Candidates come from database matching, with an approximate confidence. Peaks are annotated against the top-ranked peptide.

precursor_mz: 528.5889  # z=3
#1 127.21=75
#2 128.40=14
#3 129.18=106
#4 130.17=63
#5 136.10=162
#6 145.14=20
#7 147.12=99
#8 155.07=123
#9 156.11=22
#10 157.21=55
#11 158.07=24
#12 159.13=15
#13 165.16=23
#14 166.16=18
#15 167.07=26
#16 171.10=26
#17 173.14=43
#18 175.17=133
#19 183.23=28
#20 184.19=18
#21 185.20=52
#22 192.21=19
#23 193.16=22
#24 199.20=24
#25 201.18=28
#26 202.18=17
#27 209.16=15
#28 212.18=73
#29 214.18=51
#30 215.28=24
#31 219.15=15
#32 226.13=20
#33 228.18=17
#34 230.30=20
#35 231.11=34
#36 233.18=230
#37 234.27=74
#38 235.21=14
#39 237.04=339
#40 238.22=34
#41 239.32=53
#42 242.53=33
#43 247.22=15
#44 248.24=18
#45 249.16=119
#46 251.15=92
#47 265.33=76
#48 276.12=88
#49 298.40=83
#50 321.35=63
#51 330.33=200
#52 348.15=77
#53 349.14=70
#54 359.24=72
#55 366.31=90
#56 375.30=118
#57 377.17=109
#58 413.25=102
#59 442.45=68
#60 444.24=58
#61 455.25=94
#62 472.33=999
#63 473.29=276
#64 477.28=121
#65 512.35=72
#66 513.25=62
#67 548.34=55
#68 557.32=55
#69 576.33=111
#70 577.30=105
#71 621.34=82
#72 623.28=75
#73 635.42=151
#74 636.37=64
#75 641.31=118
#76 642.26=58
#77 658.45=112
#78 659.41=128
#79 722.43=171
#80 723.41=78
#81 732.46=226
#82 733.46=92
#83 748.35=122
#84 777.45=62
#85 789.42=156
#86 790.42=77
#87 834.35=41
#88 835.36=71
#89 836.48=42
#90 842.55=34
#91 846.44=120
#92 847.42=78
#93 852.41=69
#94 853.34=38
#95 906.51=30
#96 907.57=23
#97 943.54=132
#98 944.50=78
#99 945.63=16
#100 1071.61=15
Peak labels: 175.17 -> y(1) +R, 375.30 -> y(3) +SL, 472.33 -> y(4) +P, 635.42 -> y(5) +Y, 732.46 -> y(6) +P, 789.42 -> y(7) +G, 846.44 -> y(8) +G, 943.54 -> y(9) +P, 1071.61 -> y(10) +Q, 366.31 -> b(3) +TYT, 641.31 -> b(5) +M[+15.9949]Q, 852.41 -> b(8) +PGG, 455.25 -> y(4)-NH3, 348.15 -> b(3)-H2O, 623.28 -> b(5)-H2O, 834.35 -> b(8)-H2O, 237.04 -> a(2) or y(4)^2, 136.10 -> Y immonium, 473.29 -> y(4) iso1, 636.37 -> y(5) iso1, 642.26 -> b(5) iso1, 733.46 -> y(6) iso1, 790.42 -> y(7) iso1, 847.42 -> y(8) iso1, 853.34 -> b(8) iso1, 944.50 -> y(9) iso1
Suggested sequence: TYTM[+15.9949]QPGGPYPSLR
ID confidence: very strong, 99%
Calculated monoisotopic mass: 1582.7450 Da
Error: -0.1 ppm
Bonds covered: 10 of 13
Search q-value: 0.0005
Neutral mass: 1582.745 Da

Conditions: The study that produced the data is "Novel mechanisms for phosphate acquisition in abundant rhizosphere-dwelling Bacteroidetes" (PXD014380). The sample comes from Flavobacterium sp. 316. Conditions of this sample: strain: DSM2064 (UW101); treatment: phosphate replete; dose: 1.4 mM KH2PO4; medium: Minimal A medium with glucose. Digestion: trypsin. Instrument: Orbitrap Fusion ETD. Fragment masses are of low resolution, good to about 0.5 m/z.